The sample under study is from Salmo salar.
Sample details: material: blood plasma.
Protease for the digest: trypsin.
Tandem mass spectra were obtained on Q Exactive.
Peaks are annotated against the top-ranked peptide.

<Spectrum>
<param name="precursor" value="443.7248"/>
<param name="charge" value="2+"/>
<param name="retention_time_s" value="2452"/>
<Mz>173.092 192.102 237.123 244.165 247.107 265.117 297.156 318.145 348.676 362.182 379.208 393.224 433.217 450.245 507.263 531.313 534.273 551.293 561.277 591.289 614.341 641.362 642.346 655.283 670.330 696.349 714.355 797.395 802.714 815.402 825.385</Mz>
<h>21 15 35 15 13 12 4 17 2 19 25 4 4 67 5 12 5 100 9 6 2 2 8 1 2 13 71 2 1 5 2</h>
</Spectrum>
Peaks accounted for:
379.208	y3
450.245	y4
551.293	y5
714.355	y6
815.402	y7
173.092	b2
362.182	y3-NH3
433.217	y4-NH3
696.349	y6-H2O
348.676	y6-H2O^2+
797.395	y7-H2O
318.145	b3-H2O
237.123	int. TY-CO
247.107	int. TY-H2O
265.117	int. TY
Best match: ATYTAFGR 0.99
Elemental formula: C40H59N11O12
Calculated monoisotopic mass: 885.4345 Da
Precursor mass error: +0.7 ppm
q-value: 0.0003
Protein match: Heme-binding protein 1 (HEBP2, B5X9Y7)
Location: 70-77
Neutral mass: 885.435 Da